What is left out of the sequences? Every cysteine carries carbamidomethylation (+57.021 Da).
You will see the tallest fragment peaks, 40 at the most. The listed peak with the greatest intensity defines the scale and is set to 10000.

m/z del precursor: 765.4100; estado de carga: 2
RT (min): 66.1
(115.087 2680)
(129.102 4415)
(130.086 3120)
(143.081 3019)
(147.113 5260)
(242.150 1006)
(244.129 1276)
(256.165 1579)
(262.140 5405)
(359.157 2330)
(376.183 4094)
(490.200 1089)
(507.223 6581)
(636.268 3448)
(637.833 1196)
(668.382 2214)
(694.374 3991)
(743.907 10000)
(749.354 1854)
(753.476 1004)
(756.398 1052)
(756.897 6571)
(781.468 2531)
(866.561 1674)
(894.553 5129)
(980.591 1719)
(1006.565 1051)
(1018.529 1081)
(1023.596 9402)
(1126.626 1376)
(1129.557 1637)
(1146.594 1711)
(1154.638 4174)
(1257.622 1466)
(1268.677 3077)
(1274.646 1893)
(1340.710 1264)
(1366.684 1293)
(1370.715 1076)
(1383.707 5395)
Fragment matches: 147.11 y1+ +K | 262.14 y2+ +D | 376.18 y3+ +N | 507.22 y4+ +M | 636.27 y5+ +E | 749.35 y6+ +L | 1018.53 y8+ +RI | 1146.59 y9+ +Q | 1274.65 y10+ +Q | 637.83 y10++ | 694.37 y11++ +L | 143.08 b1+ +(carb)-V | 256.17 b2+ +L | 668.38 b5+ +QQR | 781.47 b6+ +I | 894.55 b7+ +L | 1023.60 b8+ +E | 1154.64 b9+ +M | 1268.68 b10+ +N | 1383.71 b11+ +D | 129.10 y1-H2O+ | 130.09 y1-NH3+ | 244.13 y2-H2O+ | 359.16 y3-NH3+ | 490.20 y4-NH3+ | 1257.62 y10-NH3+ | 1370.72 y11-NH3+ | 1006.57 b8-NH3+ | 1366.68 b11-NH3+ | 115.09 a1+ | 753.48 a6+ | 866.56 a7+ | 756.40 precursor-H2O++ | 756.90 precursor-NH3++ | 242.15 internal LQ
Match: (carb)-VLQQRILEMNDK, probability 0.99
Modified residues: carbamylation on the N-terminus | Formula: C64H112N20O21S | Monoisotopic mass: 1528.8032 Da | Matched intensity: 87% | Cleavages seen: 11 of 11 | Taxon: Homo sapiens | Order taken from the database: none

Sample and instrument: In terms of species, the sample is from Homo sapiens. Sample conditions: strain: U2OS; treatment: hydroxyurea; time: 24 h; extract: His10-SUMO-2 conjugate purification (denaturing). Protein digestion was performed with trypsin. Precursor fragmentation: HCD.